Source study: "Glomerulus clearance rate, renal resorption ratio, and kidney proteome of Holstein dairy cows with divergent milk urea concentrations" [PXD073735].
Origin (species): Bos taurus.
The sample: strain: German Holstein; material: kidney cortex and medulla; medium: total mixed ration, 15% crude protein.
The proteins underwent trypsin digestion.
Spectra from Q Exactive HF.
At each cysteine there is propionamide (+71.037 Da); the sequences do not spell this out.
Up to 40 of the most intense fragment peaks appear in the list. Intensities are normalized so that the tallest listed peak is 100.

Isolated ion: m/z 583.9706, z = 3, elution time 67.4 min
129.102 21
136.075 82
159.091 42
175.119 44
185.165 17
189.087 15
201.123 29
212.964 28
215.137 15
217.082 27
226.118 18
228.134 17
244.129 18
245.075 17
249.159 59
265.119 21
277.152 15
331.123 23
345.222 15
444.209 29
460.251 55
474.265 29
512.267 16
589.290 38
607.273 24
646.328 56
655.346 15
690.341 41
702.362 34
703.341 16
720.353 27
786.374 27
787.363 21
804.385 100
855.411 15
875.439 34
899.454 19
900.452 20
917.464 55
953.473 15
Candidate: YISENLIINTDELGR
ID confidence: 99%
Chemical formula: C76H124N20O27; Monoisotopic mass: 1748.8945 Da; Intensity explained: 65%; Source protein: T-complex protein 1 subunit alpha (TCP1, Q32L40); Protein's organism: Bos taurus; Measured neutral mass: 1748.890 Da; Order taken from the database: Y1-I2, S3-N5, L13-G14
Assigned peaks:
| m/z | ion |
|---|---|
| 175.12 | y1 |
| 345.22 | y3 |
| 474.27 | y4 |
| 589.29 | y5 |
| 690.34 | y6 |
| 804.39 | y7 |
| 917.46 | y8 |
| 277.15 | b2 |
| 607.27 | b5 |
| 720.35 | b6 |
| 786.37 | y7-H2O |
| 787.36 | y7-NH3 |
| 899.45 | y8-H2O |
| 900.45 | y8-NH3 |
| 703.34 | b6-NH3 |
| 249.16 | a2 |
| 189.09 | int. SE-CO |
| 201.12 | int. IS |
| 217.08 | int. SE |
| 228.13 | int. NL |
| 245.08 | int. DE |
| 331.12 | int. SEN |
| 444.21 | int. ISEN |
| 136.08 | Imm-Y |